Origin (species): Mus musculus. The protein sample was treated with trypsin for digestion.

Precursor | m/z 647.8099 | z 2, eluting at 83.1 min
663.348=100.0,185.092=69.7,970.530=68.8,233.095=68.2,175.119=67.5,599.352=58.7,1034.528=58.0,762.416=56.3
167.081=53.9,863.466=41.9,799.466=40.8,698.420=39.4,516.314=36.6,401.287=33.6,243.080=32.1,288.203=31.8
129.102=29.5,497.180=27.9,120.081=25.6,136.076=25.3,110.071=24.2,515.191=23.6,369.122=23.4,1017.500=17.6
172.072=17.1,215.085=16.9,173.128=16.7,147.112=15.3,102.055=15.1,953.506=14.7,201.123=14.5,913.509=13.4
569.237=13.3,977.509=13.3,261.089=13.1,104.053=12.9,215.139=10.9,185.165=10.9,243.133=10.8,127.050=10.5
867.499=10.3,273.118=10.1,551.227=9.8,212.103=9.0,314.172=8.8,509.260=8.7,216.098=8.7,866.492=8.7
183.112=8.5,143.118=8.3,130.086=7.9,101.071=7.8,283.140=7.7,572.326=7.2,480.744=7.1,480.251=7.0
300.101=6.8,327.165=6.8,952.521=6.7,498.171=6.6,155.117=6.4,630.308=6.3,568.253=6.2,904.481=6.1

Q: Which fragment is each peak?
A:
102.055 → a1
104.053 → imm M
172.072 → internal-GN
173.128 → internal-TV-CO
175.119 → y1
183.112 → internal-TV-H2O
201.123 → internal-TV
216.098 → internal-NT
233.095 → a2
243.080 → b2-H2O
261.089 → b2
273.118 → internal-GNT
288.203 → y2
300.101 → b3-H2O
401.287 → y3
480.251 → y8-H2O++
480.744 → y8-NH3++
509.260 → y9-NH3++
515.191 → b5-H2O
516.314 → y4
599.352 → y5-CH4SO
663.348 → y5
698.420 → y6-CH4SO
762.416 → y6
799.466 → y7-CH4SO
863.466 → y7
913.509 → y8-CH4SO
970.530 → y9-CH4SO
977.509 → y8
1017.500 → y9-NH3
1034.528 → y9

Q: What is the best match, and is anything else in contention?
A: EMGNTVM[Oxidation]DIIR
Confidence in the match: confident, 99%